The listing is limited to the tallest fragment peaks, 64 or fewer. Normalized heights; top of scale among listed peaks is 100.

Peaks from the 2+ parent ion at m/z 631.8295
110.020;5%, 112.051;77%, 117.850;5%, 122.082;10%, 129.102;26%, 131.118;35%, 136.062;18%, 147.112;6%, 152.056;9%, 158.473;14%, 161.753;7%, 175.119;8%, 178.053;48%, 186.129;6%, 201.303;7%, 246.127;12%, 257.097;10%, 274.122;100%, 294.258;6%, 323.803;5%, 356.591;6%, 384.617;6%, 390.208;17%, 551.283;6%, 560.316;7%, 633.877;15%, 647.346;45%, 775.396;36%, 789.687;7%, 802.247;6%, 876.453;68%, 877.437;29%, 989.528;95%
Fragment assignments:
- y1, 175.119
- a2, 246.127
- b2, 274.122
- y3, 390.208
- y5, 560.316
- y6, 647.346
- y7, 775.396
- y8, 876.453
- y9, 989.528
Possible sequences:
1. LC[+57.0215]ITQSAVSQR [very strong, 99%]
Mods: carbamidomethylation on C2
Molecular formula: C51H91N17O18S
Monoisotopic mass: 1261.6449 Da
Intensity explained: 51%
Backbone bonds with an ion: 7 of 10
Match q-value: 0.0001
From protein: HTH-type transcriptional regulator ArgP (argP, P0A8S3)
Organism: Escherichia coli
Observed mass: 1261.644 Da
Residues the ladder does not order: L1-C2, A7-V8, S9-Q10

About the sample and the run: Species: Escherichia coli. Conditions of this sample: strain: chi1488 (minicell-producing); material: minicells (cell poles); extract: anti-GFP pull-down of MS2-GFP-bound RNA, on-bead tryptic digest. For digestion, trypsin was used. The data come from Q Exactive Plus. Fragment peaks have been charge-reduced to 1+ wherever their charge could be determined.